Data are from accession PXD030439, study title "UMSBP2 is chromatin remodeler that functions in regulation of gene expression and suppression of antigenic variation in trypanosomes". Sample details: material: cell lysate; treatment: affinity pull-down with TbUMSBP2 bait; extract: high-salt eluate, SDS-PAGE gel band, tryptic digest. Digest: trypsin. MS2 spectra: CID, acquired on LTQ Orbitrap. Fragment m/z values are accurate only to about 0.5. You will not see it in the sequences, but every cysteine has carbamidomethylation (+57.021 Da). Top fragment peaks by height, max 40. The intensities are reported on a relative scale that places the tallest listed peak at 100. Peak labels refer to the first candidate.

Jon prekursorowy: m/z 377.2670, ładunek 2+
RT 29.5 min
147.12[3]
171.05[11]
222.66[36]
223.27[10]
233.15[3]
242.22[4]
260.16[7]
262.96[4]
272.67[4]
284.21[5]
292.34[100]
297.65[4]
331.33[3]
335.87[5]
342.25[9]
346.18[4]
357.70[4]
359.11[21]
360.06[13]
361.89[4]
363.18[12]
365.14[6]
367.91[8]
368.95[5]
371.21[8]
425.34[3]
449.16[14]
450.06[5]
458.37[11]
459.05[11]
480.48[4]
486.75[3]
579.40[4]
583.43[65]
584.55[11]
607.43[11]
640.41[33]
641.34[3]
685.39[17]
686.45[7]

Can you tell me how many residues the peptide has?
Residue count: 7.

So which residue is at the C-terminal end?
Lysine [K].

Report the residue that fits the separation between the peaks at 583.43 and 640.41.
The interval measures 56.98 and matches glycine (G), residue mass 57.02.

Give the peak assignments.
  147.12 y1 +K
  260.16 y2 +I
  583.43 y5 +PIL
  292.34 y5(2+)
  640.41 y6 +G
  171.05 b2 +LG
  607.43 b6
  242.22 y2-H2O
  363.18 b4-H2O
  579.40 a6
  584.55 y5 M+1
  641.34 y6 M+1

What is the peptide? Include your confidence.
LGPILIK
Estimated confidence: 0.95

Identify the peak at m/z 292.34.
Peak at m/z 292.34, assigned y5(2+): the last 5 residues (PILIK), charge 2+.